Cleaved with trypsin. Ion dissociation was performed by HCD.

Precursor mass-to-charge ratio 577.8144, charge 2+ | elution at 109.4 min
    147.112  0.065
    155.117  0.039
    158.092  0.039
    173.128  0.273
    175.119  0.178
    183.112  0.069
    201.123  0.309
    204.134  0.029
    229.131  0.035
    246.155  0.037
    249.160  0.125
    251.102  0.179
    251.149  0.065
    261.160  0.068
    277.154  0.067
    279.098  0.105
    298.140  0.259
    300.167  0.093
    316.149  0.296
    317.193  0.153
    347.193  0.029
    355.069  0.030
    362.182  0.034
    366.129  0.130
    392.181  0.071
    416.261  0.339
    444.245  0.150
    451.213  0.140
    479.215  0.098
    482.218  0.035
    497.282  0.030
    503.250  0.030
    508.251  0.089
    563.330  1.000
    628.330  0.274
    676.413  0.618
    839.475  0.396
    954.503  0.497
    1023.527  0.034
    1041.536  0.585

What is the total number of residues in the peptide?
A total of 10 residues.

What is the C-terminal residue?
Arginine [R].

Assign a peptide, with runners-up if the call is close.
LSDYLFVAAR (very strong)

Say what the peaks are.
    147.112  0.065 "none"
    155.117  0.039 "none"
    158.092  0.039 "y1-17"
    173.128  0.273 "a2"
    175.119  0.178 "y1"
    183.112  0.069 "b2-18"
    201.123  0.309 "b2"
    204.134  0.029 "none"
    229.131  0.035 "y2-17"
    246.155  0.037 "y2"
    249.160  0.125 "internal YL-28"
    251.102  0.179 "internal DY-28"
    251.149  0.065 "none"
    261.160  0.068 "internal LF"
    277.154  0.067 "internal YL"
    279.098  0.105 "internal DY"
    298.140  0.259 "b3-18"
    300.167  0.093 "y3-17"
    316.149  0.296 "b3"
    317.193  0.153 "y3"
    347.193  0.029 "none"
    355.069  0.030 "none"
    362.182  0.034 "none"
    366.129  0.130 "internal SDY"
    392.181  0.071 "internal DYL"
    416.261  0.339 "y4"
    444.245  0.150 "none"
    451.213  0.140 "none"
    479.215  0.098 "b4"
    482.218  0.035 "none"
    497.282  0.030 "none"
    503.250  0.030 "none"
    508.251  0.089 "none"
    563.330  1.000 "y5"
    628.330  0.274 "none"
    676.413  0.618 "y6"
    839.475  0.396 "y7"
    954.503  0.497 "y8"
    1023.527  0.034 "y9-18"
    1041.536  0.585 "y9"

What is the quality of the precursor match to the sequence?
The calculated m/z equals 577.8139; accordingly, the error equals +0.9 ppm.

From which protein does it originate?
Corrinoid adenosyltransferase (AZI87_13540, A0A162G3S0, Bdellovibrio bacteriovorus), residues 166 to 175; the same sequence is also encoded elsewhere (other genes: 2).

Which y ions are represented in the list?
y1, y2, y3, y4, y5, y6, y7, y8 and y9.

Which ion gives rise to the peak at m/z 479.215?
The identity of the m/z 479.215 peak is b4: the first 4 residues (LSDY), charge 1+.